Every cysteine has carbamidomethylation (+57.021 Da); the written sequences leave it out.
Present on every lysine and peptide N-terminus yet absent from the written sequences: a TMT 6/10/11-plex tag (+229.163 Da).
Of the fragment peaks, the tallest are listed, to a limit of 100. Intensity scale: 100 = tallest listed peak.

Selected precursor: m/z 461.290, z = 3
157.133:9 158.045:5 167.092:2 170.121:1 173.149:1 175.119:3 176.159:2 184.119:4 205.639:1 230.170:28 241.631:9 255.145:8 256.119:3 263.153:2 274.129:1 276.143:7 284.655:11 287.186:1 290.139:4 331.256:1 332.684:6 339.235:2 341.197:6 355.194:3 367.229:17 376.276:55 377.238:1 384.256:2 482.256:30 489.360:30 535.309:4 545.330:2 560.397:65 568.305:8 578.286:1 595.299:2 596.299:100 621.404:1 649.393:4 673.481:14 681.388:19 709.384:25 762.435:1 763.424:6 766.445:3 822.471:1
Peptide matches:
1. HDNIIAIK	99%
Modifications: only the fixed ones
Calculated monoisotopic mass: 1380.8495 Da
Intensity explained: 81%
Assigned peaks:
376.276	y1
489.360	y2
560.397	y3
673.481	y4
367.229	b1
184.119	b1²⁺
482.256	b2
241.631	b2²⁺
596.299	b3
709.384	b4
355.194	b4²⁺
822.471	b5
578.286	b3-H2O
290.139	b3-NH3²⁺
339.235	a1
568.305	a3
681.388	a4
230.170	intact tag

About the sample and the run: The sample is from Homo sapiens. Sample details: material: lysate mix of HEK293, K-562, HepG2 cells and placenta; method: kinobeads pull-down, TMT labelled. Proteins were proteolysed with trypsin.